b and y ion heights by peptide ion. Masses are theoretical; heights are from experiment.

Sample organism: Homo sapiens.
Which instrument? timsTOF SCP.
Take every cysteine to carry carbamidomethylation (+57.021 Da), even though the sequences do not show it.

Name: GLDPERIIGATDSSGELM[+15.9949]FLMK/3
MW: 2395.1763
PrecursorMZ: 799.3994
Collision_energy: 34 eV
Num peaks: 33
278.153 75 y2
286.140 51 b3
391.237 55 y3
399.716 33 y6 2+
536.264 25 y9 2+
538.306 57 y4
562.309 40 b11 2+
579.780 54 y10 2+
619.822 49 b12 2+
637.294 77 y11 2+
663.338 66 b13 2+
668.336 42 b6
685.341 21 y5
687.818 56 y12 2+
706.854 29 b14 2+
781.420 35 b7
798.425 83 y6
799.886 100 b16 2+
808.389 28 y15 2+
894.504 52 b8
927.468 25 y7
929.946 17 b18 2+
951.526 47 b9
984.489 31 y8
1003.480 32 b19 2+
1022.563 36 b10
1056.029 79 y19 2+
1060.022 10 b20 2+
1071.521 27 y9
1113.543 56 y20 2+
1125.543 53 b21 2+
1158.553 37 y10
1273.580 31 y11

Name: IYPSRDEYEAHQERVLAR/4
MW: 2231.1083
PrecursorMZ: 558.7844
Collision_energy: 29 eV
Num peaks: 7
277.155 58 b2
436.259 8 y7 2+
504.789 50 y8 2+
540.307 56 y9 2+
604.828 76 y10 2+
808.395 100 y13 2+
937.445 87 b15 2+

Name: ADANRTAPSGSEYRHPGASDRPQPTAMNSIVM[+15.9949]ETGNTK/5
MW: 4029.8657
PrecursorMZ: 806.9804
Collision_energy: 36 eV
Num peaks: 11
398.679 12 y7 2+
399.199 100 b8 2+
419.225 57 y4
448.213 50 y8 2+
520.273 45 y5
649.315 26 y6
700.337 60 b7
756.855 50 y14 2+
796.351 29 y7
807.374 71 b15 2+
895.419 55 y8

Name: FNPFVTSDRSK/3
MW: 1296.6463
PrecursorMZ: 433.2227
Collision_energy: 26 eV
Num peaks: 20
234.145 15 y2
262.119 14 b2
347.180 30 y6 2+
359.171 22 b3
390.246 30 y3
396.714 22 y7 2+
470.248 15 y8 2+
505.273 15 y4
506.240 18 b4
518.775 58 y9 2+
575.796 17 y10 2+
576.278 15 b10 2+
592.305 63 y5
605.308 13 b5
693.353 100 y6
706.356 10 b6
792.421 95 y7
793.388 10 b7
939.489 9 y8
1036.542 7 y9

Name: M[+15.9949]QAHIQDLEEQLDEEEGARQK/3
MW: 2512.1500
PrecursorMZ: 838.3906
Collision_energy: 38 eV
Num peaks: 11
597.281 63 b5
606.272 70 b10 2+
716.339 73 y12 2+
725.340 56 b6
784.357 18 b13 2+
817.416 60 y7
840.367 100 b7
953.451 53 b8
1061.486 75 y9
1082.494 58 b9
1120.000 98 b19 2+